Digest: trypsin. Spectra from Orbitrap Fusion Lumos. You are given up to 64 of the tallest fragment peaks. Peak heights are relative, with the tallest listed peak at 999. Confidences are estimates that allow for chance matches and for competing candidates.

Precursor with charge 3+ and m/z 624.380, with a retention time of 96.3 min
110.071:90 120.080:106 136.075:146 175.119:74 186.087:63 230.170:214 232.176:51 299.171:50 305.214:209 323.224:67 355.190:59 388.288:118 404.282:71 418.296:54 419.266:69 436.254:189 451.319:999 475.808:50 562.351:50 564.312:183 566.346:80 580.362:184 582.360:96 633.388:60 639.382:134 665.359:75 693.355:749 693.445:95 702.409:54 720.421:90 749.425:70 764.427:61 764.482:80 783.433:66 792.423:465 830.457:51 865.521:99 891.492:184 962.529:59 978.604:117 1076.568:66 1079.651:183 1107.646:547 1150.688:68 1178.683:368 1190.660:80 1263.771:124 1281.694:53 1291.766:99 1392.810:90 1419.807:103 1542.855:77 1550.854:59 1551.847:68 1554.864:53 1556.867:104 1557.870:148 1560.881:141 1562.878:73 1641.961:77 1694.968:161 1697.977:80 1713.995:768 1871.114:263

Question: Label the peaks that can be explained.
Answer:
451.32 y1
580.36 y2
693.45 y3
764.48 y4
865.52 b5
978.60 b6
1107.65 b7
1178.68 b8
1291.77 b9
562.35 y2-H2O
1392.81 y10-H2O
749.43 b4-NH3
1079.65 a7
1150.69 a8
1263.77 a9
1871.11 prec
120.08 imm F
305.21 tag ion

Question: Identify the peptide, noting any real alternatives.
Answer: (+304.21)-RFGTVLEALEK(+304.21) 99%
Looks chimeric with: (+304.21)-MQEVVANLQYDDGSGMK(+304.21) (4+), giving b2 564.31, y2 582.36, y3 639.38, b3 693.36, y5 783.43, b4 792.42, b5 891.49, b6 962.53, b7 1076.57